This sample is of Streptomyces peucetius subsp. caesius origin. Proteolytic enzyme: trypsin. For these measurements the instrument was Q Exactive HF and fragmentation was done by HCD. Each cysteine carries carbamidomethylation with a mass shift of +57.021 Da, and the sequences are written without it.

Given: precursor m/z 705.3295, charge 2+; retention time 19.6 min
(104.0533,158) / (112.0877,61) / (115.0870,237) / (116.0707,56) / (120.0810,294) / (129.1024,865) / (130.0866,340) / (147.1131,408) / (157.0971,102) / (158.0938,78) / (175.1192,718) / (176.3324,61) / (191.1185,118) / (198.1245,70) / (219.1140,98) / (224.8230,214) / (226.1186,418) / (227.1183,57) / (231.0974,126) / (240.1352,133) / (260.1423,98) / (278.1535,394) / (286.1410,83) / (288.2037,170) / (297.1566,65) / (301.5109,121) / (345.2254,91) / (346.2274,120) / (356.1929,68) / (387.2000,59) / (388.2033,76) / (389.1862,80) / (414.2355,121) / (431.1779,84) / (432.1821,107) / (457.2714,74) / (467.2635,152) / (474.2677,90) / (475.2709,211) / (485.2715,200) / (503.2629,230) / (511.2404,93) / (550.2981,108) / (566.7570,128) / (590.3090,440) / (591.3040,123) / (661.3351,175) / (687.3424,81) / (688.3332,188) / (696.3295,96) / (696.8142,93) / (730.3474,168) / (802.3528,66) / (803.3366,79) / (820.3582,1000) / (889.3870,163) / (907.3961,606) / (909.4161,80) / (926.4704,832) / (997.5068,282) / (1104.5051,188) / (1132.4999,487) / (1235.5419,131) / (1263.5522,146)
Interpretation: FASRQDDSPQMK
Reliability: 99%
Alternatives: -
Mods: none
Formula: C58H92N18O21S
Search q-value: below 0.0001
Interpreted peaks: imm(M) = 104.05 | imm(R-NH3) = 112.09 | imm(F) = 120.08 | y1-H2O+ = 129.10 | y1-NH3+ = 130.09 | y1+ = 147.11 | a2+ = 191.12 | int. PQ-CO = 198.12 | b2+ = 219.11 | int. PQ = 226.12 | y2-H2O+ = 260.14 | y2+ = 278.15 | y3-H2O+ = 388.20 | y3-NH3+ = 389.19 | y4+ = 503.26 | b10++ = 566.76 | b5+ = 590.31 | prec-H2O++ = 696.33 | prec-NH3++ = 696.81 | b7-H2O+ = 802.35 | b7-NH3+ = 803.34 | b7+ = 820.36 | b8-H2O+ = 889.39 | b8+ = 907.40 | y9+ = 1104.51 | b10+ = 1132.50 | a11+ = 1235.54 | b11+ = 1263.55